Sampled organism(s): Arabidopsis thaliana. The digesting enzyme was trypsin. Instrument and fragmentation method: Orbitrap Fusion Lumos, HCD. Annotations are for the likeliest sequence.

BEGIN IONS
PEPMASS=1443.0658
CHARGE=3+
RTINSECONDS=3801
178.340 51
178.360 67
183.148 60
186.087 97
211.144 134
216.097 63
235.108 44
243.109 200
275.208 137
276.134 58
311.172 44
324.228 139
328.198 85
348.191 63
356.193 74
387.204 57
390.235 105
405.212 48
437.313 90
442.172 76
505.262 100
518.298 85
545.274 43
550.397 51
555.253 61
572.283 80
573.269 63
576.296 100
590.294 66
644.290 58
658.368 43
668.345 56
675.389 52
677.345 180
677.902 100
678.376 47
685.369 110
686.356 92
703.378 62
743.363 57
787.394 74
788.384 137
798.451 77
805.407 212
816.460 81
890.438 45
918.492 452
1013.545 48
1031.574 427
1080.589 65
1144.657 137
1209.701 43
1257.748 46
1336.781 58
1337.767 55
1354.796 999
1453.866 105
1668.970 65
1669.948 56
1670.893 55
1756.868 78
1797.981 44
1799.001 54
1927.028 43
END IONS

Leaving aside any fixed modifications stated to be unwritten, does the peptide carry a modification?
No.

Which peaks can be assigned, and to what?
1354.796 [y12]; 918.492 [y8]; 1031.574 [y9]; 805.407 [y7]; 243.109 [b3]; 677.345 [y6]; 324.228 [int(PLI)]; 1144.657 [y10]; 275.208 [y2]; 788.384 [y7-17]; 211.144 [int(PL)]; 685.369 [b7-18]; 1453.866 [y13]; 390.235 [y3]; 677.902 [y12^2]; 505.262 [y4]; 576.296 [y5]; 186.087 [b2]; 686.356 [b7-17]; 437.313 [int(PLII)]; 328.198 [a4]; 816.460 [b8]; 572.283 [b6-18]; 798.451 [b8-18]; 787.394 [y7-18]; 356.193 [b4]; 590.294 [b6]; 1668.970 [y15]; 573.269 [b6-17]; 348.191 [int(LSF)]; 216.097 [int(SQ)]; 703.378 [b7]; 183.148 [int(PL-28)]; 1336.781 [y12-18]; 276.134 [int(FQ)]; 1337.767 [y12-17]; 550.397 [int(PLIII)]; 405.212 [int(GLSF)]; 1257.748 [y11]; 235.108 [int(SF)]; 1927.028 [y17]

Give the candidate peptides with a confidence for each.
GQGLSFLLGDAENSQGAFQYFGLEESQVPLIIIQTADDKK
Certainty: confident

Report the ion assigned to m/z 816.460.
mz=816.460; ion=b8; description=the first 8 residues (GQGLSFLL), charge 1+